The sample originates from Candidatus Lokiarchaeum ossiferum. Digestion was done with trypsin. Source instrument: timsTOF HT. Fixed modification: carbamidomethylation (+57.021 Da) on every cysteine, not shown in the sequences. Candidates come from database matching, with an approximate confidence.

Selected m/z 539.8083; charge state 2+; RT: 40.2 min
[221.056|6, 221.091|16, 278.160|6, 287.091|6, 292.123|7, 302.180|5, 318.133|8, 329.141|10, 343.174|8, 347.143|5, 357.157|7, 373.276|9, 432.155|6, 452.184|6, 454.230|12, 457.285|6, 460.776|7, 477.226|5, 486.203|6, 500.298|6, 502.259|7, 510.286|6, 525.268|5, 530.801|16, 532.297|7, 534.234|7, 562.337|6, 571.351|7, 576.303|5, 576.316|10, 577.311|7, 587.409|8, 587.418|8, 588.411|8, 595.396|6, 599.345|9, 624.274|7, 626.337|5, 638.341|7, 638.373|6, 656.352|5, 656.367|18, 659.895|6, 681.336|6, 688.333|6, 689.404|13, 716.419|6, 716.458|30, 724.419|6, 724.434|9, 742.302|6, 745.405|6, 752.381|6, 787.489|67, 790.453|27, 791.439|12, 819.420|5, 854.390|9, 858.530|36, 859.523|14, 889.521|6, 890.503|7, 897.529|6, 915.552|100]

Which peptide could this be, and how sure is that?
YGAAETLLIK - 99%

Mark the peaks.
221.091: b2 | 292.123: b3 | 329.141: internal GAAE | 373.276: y3 | 530.801: prec-H2O(2+) | 587.409: y5 | 688.333: b7-H2O | 716.458: y6 | 787.489: y7 | 819.420: b8 | 858.530: y8 | 897.529: y9-H2O | 915.552: y9

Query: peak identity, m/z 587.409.
Identity of m/z 587.409: y5 - the last 5 residues (TLLIK), charge 1+.

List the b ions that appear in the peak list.
b2, b3 and b8.